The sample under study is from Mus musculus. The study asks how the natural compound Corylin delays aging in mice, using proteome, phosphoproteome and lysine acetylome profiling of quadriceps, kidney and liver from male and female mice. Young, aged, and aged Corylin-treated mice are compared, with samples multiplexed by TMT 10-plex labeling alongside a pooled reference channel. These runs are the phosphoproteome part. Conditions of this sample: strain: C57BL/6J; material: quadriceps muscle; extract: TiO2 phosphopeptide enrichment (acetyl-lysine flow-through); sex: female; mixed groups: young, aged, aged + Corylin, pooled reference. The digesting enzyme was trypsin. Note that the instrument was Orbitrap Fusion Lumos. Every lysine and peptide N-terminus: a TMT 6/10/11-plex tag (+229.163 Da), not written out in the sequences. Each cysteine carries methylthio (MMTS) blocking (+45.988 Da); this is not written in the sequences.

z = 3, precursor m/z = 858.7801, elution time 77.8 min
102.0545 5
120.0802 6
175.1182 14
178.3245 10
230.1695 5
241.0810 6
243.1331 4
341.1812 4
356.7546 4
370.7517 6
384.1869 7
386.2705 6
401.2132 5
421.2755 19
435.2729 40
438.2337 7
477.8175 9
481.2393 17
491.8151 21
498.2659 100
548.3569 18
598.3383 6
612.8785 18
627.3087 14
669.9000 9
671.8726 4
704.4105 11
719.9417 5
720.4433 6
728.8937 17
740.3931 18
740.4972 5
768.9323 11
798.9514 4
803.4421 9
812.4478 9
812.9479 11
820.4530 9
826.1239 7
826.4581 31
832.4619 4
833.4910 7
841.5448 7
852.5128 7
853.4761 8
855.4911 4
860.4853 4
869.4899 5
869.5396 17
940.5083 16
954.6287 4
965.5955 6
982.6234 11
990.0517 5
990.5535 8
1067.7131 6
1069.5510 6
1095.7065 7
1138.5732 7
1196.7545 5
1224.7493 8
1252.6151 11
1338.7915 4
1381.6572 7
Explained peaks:
498.2659 y4
435.2729 b5(2+)
491.8151 b6(2+)
612.8785 b8(2+)
740.3931 y6
548.3569 b7(2+)
869.5396 b5
481.2393 y4-NH3
940.5083 y8
175.1182 y1
627.3087 y5
812.9479 b12-H3PO4(2+)+i
768.9323 b11-H3PO4(2+)
982.6234 b6
1252.6151 y11-H3PO4
704.4105 b10-H3PO4(2+)
669.9000 b9(2+)
812.4478 b12-H3PO4(2+)
853.4761 y7
1224.7493 b8
990.5535 b15-H3PO4(2+)+i
1138.5732 y10-H3PO4
826.1239 parent-H3PO4(3+)
1095.7065 b7
1381.6572 y12-H3PO4
852.5128 b5-NH3
384.1869 y3-NH3
841.5448 a5
1067.7131 a7
965.5955 b6-NH3
386.2705 b1
370.7517 b4(2+)
1069.5510 y9
401.2132 y3
1196.7545 a8
102.0545 Imm-E
230.1695 tag ion
990.0517 b15-H3PO4(2+)
740.4972 b4
1338.7915 b9
954.6287 a6
243.1331 internal EI
Potential peptides: {"RLLQEILENS(ph)ESLLEPPER": "very strong"}
PTMs: phosphorylation on S10
Monoisotopic mass: 2573.3305 Da
Cleavages seen: 15 of 18
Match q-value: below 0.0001
Source protein: Junctophilin-2 (Jph2, Q9ET78)
Organism: Mus musculus
Observed mass: 2573.318 Da